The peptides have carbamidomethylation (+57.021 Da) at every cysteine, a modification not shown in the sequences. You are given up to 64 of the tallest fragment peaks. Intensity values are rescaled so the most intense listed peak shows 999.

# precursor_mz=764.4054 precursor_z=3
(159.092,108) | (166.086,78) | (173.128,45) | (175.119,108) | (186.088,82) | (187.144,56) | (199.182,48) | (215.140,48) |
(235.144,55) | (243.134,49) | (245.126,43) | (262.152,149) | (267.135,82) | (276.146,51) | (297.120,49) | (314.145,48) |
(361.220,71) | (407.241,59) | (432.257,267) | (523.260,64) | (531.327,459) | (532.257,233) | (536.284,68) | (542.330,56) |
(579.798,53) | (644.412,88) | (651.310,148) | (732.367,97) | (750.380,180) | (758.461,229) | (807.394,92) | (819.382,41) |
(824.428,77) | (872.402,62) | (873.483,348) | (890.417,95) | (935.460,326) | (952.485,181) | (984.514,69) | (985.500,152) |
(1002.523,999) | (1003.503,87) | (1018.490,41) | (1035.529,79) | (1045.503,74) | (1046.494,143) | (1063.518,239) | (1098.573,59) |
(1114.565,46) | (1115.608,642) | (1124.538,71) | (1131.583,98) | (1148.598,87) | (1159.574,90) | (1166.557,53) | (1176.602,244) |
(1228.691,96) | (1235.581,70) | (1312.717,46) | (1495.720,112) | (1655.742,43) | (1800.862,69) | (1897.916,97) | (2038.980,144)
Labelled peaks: 175.12 -> y1 | 186.09 -> int. GQ | 215.14 -> int. LE-28 | 243.13 -> int. LE | 245.13 -> y2-17 | 262.15 -> y2 | 276.15 -> b2-18 | 314.15 -> int. GQQ | 361.22 -> y3 | 407.24 -> b3 | 432.26 -> y4 | 523.26 -> b9-18^2+ | 531.33 -> y5 | 536.28 -> b4 | 579.80 -> b10-18^2+ | 644.41 -> y6 | 651.31 -> b5 | 732.37 -> b6-18 | 750.38 -> b6 | 758.46 -> y7 | 807.39 -> b7 | 873.48 -> y8 | 935.46 -> b8 | 984.51 -> y9-18 | 985.50 -> y9-17 | 1002.52 -> y9 | 1035.53 -> a9 | 1045.50 -> b9-18 | 1046.49 -> b9-17 | 1063.52 -> b9 | 1098.57 -> y10-17 | 1115.61 -> y10 | 1159.57 -> b10-17 | 1176.60 -> b10 | 1228.69 -> y11
Call: (fo)-KHLEDVGQQLIEDNIVAVSR
Confidence: favoured, 70%
Alternative assignments: K(fo)HLEDVGQQLIEDNIVAVSR - outside chance, 20%
Source protein: MPN domain-containing protein (SMACR_01502, A0A8S8ZL55)
Taxon: Sordaria macrospora

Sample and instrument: Sample: Sordaria macrospora. Sample details: material: mycelium; medium: Sordaria Westergaard's medium with 50 nM biotin and 40 mg/L arginine; time: 4 days growth; treatment: biotin boost 10 µM, 30 min; extract: biotin affinity purification (Strep-Tactin). Peptides were generated by digestion with trypsin. Mass spectrometer used: Q Exactive HF. The software merged each recognised isotope cluster into one peak at charge 1.